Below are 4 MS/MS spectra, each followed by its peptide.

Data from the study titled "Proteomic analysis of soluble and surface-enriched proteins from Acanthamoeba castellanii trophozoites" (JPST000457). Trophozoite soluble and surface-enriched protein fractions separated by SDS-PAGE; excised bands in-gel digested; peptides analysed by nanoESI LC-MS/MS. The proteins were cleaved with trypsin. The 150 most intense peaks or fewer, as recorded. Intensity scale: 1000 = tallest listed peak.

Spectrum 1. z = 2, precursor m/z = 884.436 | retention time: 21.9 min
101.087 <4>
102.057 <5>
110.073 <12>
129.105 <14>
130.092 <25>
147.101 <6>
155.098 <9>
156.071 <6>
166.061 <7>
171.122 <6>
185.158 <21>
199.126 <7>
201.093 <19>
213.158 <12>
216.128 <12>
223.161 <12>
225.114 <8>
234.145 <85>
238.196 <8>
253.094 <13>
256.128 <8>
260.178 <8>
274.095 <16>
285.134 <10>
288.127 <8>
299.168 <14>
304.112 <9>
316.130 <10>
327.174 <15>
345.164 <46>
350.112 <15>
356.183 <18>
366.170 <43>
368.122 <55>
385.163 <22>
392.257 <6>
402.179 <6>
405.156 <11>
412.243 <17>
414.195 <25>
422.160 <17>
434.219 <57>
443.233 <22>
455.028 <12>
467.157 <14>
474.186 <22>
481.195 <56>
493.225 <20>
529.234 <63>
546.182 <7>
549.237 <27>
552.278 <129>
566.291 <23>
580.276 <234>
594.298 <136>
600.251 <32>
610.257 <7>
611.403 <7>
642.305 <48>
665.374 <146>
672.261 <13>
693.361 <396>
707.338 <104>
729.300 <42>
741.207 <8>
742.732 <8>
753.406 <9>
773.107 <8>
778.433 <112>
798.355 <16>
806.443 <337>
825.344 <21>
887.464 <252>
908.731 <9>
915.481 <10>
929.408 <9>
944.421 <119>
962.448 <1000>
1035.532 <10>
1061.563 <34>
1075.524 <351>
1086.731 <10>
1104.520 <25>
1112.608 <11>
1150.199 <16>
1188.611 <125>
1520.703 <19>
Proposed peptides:
#1 VIDDHLLPSAASDAESK, probability 0.90
Modified residues: none; Explained intensity: 62%; Neutral mass: 1766.857 Da; Order not fixed by the main ion series: V1-I2, D3-H5, P8-A10, A11-D13, A14-E15, S16-K17
Fragment annotation:
- y2, 234.145
- y4, 434.219
- y10, 962.448
- y11, 1075.524
- y12, 1188.611
- b2, 213.158
- b5, 580.276
- b6, 693.361
- b7, 806.443
- b10, 1061.563
- y10-H2O, 944.421
- a5, 552.278
- int DH, 253.094
- int PSA, 256.128
- int DDH, 368.122
- int PSAAS, 414.195
- Imm-H, 110.073

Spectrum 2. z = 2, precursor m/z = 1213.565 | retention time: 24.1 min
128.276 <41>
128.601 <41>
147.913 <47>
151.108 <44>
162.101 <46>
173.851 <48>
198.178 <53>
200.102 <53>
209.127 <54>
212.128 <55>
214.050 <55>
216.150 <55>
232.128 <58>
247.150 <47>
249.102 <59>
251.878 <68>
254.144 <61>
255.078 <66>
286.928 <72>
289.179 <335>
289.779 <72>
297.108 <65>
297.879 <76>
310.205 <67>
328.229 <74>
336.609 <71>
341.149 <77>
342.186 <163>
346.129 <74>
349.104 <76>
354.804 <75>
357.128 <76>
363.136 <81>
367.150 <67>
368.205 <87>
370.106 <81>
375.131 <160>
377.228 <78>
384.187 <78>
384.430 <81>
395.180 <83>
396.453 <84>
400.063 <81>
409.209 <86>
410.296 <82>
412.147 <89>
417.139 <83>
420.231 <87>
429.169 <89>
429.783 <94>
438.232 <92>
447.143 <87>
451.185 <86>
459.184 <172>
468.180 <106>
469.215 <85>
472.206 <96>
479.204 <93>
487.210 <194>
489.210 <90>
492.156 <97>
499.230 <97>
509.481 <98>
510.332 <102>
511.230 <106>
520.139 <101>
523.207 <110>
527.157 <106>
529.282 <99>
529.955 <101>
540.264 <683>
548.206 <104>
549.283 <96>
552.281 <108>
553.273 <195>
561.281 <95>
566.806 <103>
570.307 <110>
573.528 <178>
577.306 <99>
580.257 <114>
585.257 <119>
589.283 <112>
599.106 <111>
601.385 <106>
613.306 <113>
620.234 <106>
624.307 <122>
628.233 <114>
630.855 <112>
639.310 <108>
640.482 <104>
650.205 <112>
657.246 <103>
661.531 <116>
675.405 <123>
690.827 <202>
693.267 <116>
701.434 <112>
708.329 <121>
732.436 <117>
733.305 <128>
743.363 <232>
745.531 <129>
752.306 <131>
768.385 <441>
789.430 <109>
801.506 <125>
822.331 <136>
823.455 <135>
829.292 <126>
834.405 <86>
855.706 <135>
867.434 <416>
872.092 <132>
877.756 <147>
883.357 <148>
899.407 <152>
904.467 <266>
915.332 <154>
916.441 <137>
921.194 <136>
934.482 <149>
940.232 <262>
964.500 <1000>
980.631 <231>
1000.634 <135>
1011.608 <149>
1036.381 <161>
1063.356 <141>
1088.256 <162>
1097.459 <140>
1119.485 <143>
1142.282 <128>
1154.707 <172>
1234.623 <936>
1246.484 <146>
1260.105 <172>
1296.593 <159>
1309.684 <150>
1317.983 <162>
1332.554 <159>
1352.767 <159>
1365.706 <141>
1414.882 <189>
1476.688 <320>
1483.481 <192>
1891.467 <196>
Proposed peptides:
#1 SNGDITM(ox)DTQLGVNPVIDNHGGR, probability 0.90
Modified residues: oxidation on M7; Explained intensity: 18%; Neutral mass: 2425.115 Da; Order not fixed by the main ion series: S1-I5, T6-L11, G12-N14, I17-D18, N19-R23
Fragment annotation:
- y5, 540.264
- y7, 768.385
- y8, 867.434
- y9, 964.500
- y12, 1234.623
- b5, 487.210

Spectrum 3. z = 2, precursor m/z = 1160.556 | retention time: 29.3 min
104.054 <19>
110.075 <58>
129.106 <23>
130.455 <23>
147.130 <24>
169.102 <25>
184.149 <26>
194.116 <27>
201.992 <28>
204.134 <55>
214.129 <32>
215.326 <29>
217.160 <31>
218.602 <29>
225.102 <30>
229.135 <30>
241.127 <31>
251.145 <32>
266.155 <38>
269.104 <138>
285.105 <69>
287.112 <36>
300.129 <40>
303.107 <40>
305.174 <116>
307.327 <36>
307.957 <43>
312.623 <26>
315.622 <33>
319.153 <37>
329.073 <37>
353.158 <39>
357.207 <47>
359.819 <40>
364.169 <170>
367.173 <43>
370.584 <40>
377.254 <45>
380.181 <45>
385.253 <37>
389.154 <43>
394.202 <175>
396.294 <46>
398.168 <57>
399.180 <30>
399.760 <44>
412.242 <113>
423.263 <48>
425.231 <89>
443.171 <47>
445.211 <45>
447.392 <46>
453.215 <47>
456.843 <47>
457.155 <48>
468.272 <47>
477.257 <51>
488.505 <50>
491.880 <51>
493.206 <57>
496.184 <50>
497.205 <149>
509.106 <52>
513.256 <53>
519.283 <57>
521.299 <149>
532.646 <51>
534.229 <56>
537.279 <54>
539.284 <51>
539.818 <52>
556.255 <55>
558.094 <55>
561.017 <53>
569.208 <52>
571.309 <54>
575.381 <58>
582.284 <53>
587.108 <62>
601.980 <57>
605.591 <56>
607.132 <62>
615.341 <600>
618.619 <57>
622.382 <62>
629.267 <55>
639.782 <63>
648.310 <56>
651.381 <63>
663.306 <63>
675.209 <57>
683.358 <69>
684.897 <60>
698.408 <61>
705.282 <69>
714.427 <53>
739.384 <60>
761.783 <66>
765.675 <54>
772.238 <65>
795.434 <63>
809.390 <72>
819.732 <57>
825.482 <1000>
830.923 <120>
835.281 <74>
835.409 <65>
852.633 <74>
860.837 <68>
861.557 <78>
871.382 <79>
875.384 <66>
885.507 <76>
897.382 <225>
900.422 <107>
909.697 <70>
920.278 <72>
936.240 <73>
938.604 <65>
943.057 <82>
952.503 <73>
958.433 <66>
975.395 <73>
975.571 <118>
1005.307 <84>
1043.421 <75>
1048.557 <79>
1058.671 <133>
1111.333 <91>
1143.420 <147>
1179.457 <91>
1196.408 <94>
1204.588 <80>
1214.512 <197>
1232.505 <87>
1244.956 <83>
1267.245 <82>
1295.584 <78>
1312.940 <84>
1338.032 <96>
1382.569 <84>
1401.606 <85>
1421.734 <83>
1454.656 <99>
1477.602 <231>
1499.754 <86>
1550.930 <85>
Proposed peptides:
#1 HMLDDVDADSDAPIPLPNVTGK, probability 0.90
Modified residues: none; Explained intensity: 22%; Neutral mass: 2319.097 Da; Order not fixed by the main ion series: H1-M2, L3-A8, D9-P13, P15-L16, P17-T20, G21-K22
Fragment annotation:
- y2, 204.134
- y6, 615.341
- y8, 825.482
- b2, 269.104
- b8, 897.382
- b13, 1382.569
- y15-NH3++, 739.384
- b14-H2O, 1477.602
- Imm-M, 104.054

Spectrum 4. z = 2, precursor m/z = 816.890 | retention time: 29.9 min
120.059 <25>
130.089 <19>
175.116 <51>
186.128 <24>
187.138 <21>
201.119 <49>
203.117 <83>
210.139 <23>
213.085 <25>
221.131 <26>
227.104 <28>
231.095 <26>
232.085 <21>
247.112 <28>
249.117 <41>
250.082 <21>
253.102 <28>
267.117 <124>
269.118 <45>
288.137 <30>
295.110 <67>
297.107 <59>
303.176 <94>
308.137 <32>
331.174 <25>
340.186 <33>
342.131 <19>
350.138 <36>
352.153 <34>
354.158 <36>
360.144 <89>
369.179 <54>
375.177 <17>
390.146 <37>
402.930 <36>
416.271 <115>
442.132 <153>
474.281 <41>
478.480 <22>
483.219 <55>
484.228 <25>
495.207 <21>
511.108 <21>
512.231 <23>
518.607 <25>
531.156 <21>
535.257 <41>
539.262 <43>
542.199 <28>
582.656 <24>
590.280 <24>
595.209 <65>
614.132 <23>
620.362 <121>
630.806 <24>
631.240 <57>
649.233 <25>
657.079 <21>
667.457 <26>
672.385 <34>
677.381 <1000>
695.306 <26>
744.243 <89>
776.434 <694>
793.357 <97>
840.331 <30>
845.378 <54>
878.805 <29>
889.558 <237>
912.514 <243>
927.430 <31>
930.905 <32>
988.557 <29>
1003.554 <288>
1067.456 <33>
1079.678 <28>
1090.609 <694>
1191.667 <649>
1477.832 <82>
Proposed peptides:
#1 M(ox)FM(ox)TSNLVGGFLQR, probability 0.98
Modified residues: oxidation on M1 and oxidation on M3; Explained intensity: 56%; Neutral mass: 1631.765 Da; Order not fixed by the main ion series: M1-F2, N6-L7, G10-L12
Fragment annotation:
- y1, 175.116
- y2, 303.176
- y5, 620.362
- y6, 677.381
- y7, 776.434
- y9, 1003.554
- y10, 1090.609
- y11, 1191.667
- b2, 295.110
- b7-NH3, 840.331
- a2, 267.117